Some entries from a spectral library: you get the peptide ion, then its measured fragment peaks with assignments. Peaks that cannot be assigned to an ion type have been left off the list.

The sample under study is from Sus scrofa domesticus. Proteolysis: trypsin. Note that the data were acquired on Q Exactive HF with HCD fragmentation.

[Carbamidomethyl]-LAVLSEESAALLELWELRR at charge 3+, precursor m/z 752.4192
{"mz": 175.119, "i": 19} <y1>
{"mz": 185.166, "i": 5} <int(VL-CO)>
{"mz": 201.124, "i": 4} <int(LS)>
{"mz": 213.160, "i": 4} <int(VL)>
{"mz": 214.155, "i": 89} <a2>
{"mz": 217.082, "i": 5} <int(SE)>
{"mz": 242.150, "i": 94} <b2>
{"mz": 341.219, "i": 32} <b3>
{"mz": 346.124, "i": 4} <int(SEE)>
{"mz": 444.304, "i": 7} <y3>
{"mz": 649.883, "i": 3} <y10 2+>
{"mz": 650.390, "i": 4} <y10 2+ isotope>
{"mz": 685.402, "i": 5} <y11 2+>
{"mz": 728.919, "i": 16} <y12 2+>
{"mz": 742.400, "i": 6} <y5-NH3>
{"mz": 759.427, "i": 3} <y5>
{"mz": 793.443, "i": 19} <y13 2+>
{"mz": 848.957, "i": 3} <y14-H2O 2+>
{"mz": 849.447, "i": 3} <y14-NH3 2+>
{"mz": 855.487, "i": 6} <y6-NH3>
{"mz": 857.961, "i": 16} <y14 2+>
{"mz": 872.512, "i": 8} <y6>
{"mz": 901.476, "i": 74} <y15 2+>
{"mz": 901.978, "i": 90} <y15 2+ isotope>
{"mz": 949.006, "i": 5} <y16-H2O 2+>
{"mz": 958.019, "i": 83} <y16 2+>
{"mz": 984.520, "i": 9} <y7-NH3>
{"mz": 998.543, "i": 4} <y17-H2O 2+>
{"mz": 1001.552, "i": 3} <y7>
{"mz": 1007.554, "i": 100} <y17 2+>
{"mz": 1034.563, "i": 4} <y18-NH3 2+>
{"mz": 1043.074, "i": 38} <y18 2+>
{"mz": 1097.616, "i": 9} <y8-NH3>
{"mz": 1114.633, "i": 3} <y8>
{"mz": 1210.702, "i": 7} <y9-NH3>
{"mz": 1281.733, "i": 6} <y10-NH3>
{"mz": 1298.758, "i": 3} <y10>
{"mz": 1352.765, "i": 3} <y11-NH3>
{"mz": 1439.798, "i": 3} <y12-NH3>
Chance of being right: 85%

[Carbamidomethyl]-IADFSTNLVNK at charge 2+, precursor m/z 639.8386
{"mz": 120.081, "i": 8} <imm F>
{"mz": 129.102, "i": 14} <y1-H2O>
{"mz": 130.086, "i": 3} <y1-NH3>
{"mz": 143.118, "i": 100} <a1>
{"mz": 147.113, "i": 5} <y1>
{"mz": 200.140, "i": 1} <int(NL-CO)>
{"mz": 214.155, "i": 30} <a2>
{"mz": 216.098, "i": 1} <int(TN)>
{"mz": 228.134, "i": 2} <int(NL)>
{"mz": 235.109, "i": 2} <int(FS)>
{"mz": 242.150, "i": 9} <b2>
{"mz": 244.130, "i": 2} <y2-NH3>
{"mz": 261.156, "i": 10} <y2>
{"mz": 303.130, "i": 2} <int(STN)>
{"mz": 327.205, "i": 1} <int(NLV)>
{"mz": 329.182, "i": 2} <a3>
{"mz": 357.177, "i": 9} <b3>
{"mz": 360.225, "i": 4} <y3>
{"mz": 416.215, "i": 3} <int(STNL)>
{"mz": 473.309, "i": 3} <y4>
{"mz": 587.352, "i": 2} <y5>
{"mz": 688.395, "i": 3} <y6>
{"mz": 775.428, "i": 5} <y7>
{"mz": 922.499, "i": 4} <y8>
{"mz": 1020.501, "i": 1} <y9-NH3>
{"mz": 1037.522, "i": 10} <y9>
{"mz": 1108.563, "i": 6} <y10>
Chance of being right: 85%